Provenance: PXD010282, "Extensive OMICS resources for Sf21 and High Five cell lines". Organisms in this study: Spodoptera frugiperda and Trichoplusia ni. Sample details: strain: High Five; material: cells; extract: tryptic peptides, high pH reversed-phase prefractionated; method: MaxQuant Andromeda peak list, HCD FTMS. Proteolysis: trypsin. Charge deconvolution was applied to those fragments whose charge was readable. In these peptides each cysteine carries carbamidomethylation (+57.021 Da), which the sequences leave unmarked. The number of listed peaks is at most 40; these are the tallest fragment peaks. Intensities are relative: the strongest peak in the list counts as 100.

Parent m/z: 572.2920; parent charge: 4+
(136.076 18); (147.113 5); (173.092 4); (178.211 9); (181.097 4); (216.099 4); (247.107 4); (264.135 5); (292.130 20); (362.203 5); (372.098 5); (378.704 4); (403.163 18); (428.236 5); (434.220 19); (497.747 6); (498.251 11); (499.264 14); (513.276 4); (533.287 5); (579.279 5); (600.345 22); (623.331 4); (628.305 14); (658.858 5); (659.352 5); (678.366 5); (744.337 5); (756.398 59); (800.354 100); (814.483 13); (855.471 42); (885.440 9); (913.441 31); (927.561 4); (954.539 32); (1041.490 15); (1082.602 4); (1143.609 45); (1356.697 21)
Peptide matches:
1) LRENDDGLQYQVVGSLHNTK - 99%
Elemental formula: C97H156N30O34; Precursor error: -0.5 ppm; Source protein: N-glycosylase/DNA lyase (LOC113493672, A0A7E5VGT8); Species: Trichoplusia ni; Residues the ladder does not order: L1-N4, D6-G7, G14-L16, N18-T19
Interpreted peaks: 136.076 Imm-Y | 147.113 y1 | 173.092 y3-NH3++ | 216.099 int(NT) | 264.135 int(QY-CO) | 292.130 int(QY) | 362.203 y3 | 378.704 y7++ | 428.236 y8++ | 499.264 y4 | 513.276 b4 | 533.287 y10-NH3++ | 623.331 y11++ | 628.305 b5 | 678.366 y12-H2O++ | 756.398 y7 | 800.354 b7 | 855.471 y8 | 885.440 b16-H2O++ | 913.441 b8 | 954.539 y9 | 1041.490 b9 | 1082.602 y10 | 1356.697 y12-NH3